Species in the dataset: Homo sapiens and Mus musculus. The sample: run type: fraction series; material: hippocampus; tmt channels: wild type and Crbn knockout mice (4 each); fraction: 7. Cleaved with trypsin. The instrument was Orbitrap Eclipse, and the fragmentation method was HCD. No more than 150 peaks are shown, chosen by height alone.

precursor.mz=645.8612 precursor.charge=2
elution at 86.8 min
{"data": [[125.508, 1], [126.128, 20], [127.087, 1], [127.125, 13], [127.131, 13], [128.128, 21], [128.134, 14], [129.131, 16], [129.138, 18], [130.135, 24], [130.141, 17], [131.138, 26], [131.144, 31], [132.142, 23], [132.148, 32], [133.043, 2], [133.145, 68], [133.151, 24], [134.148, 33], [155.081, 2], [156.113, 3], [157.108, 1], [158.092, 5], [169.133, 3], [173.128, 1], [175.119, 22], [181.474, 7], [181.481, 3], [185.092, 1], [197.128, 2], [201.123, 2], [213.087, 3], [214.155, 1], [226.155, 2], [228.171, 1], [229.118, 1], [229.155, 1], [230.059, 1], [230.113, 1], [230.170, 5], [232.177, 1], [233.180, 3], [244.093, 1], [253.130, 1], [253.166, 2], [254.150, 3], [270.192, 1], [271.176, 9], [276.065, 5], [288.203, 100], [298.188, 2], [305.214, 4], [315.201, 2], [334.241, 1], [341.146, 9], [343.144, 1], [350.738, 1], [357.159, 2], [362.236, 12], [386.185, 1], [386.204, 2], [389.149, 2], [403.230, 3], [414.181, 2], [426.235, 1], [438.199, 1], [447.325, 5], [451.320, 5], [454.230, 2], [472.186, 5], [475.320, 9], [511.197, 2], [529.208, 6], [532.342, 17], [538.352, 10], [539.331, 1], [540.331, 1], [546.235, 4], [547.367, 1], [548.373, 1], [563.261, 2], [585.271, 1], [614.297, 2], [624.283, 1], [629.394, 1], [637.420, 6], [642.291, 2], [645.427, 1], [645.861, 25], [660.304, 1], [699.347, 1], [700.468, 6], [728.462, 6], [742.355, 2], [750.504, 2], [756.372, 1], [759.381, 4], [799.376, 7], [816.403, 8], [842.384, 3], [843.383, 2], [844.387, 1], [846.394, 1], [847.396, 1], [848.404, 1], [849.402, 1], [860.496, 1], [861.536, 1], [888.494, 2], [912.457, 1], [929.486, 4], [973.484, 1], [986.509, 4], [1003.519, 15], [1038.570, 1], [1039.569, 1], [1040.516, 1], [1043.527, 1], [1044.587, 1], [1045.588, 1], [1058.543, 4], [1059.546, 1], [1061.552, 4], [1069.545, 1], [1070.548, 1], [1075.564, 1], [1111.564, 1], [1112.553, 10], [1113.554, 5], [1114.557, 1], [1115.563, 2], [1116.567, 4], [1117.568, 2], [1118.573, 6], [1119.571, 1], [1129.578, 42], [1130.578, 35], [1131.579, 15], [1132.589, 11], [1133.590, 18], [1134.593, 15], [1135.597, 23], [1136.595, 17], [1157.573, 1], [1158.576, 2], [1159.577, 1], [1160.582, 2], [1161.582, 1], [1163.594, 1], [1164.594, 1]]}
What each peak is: 175.12 = y1; 288.20 = y2; 403.23 = y3; 563.26 = y4; 759.38 = y6; 816.40 = y7; 929.49 = y8; 362.24 = b1; 475.32 = b2; 532.34 = b3; 629.39 = b4; 728.46 = b5; 888.49 = b6; 1003.52 = b7; 157.11 = y1-H2O; 158.09 = y1-NH3; 270.19 = y2-H2O; 271.18 = y2-NH3; 386.20 = y3-NH3; 546.24 = y4-NH3; 742.36 = y6-NH3; 799.38 = y7-NH3; 912.46 = y8-NH3; 334.24 = a1; 447.33 = a2; 700.47 = a5; 860.50 = a6; 645.86 = parent 2+; 127.09 = internal GP-CO; 155.08 = internal GP; 169.13 = internal PV-CO; 197.13 = internal PV; 201.12 = internal DL-CO; 229.12 = internal DL; 254.15 = internal GPV; 276.07 = internal C(+57.02)D; 357.16 = internal PVC(+57.02); 389.15 = internal C(+57.02)DL; 414.18 = internal GPVC(+57.02); 472.19 = internal PVC(+57.02)D; 585.27 = internal PVC(+57.02)DL; 133.04 = Imm-C(cam); 305.21 = intact tag; 126.13 = reporter; 127.13 = reporter; 127.13 = reporter; 128.13 = reporter; 128.13 = reporter; 129.13 = reporter; 129.14 = reporter; 130.14 = reporter; 130.14 = reporter; 131.14 = reporter; 131.14 = reporter; 132.14 = reporter; 132.15 = reporter; 133.15 = reporter; 133.15 = reporter; 134.15 = reporter
Best hit: (+304.21)-GIGPVC(+57.02)DLR (confident, 99%)
PTMs: a TMTpro tag on the N-terminus and carbamidomethylation on C6
Molecular formula: C49[13C]7H96N14[15N]2O16S
Precursor error: -0.6 ppm
Measured neutral mass: 1289.708 Da
Specificity: one end was not made by the enzyme
Order not shown by the fragments: none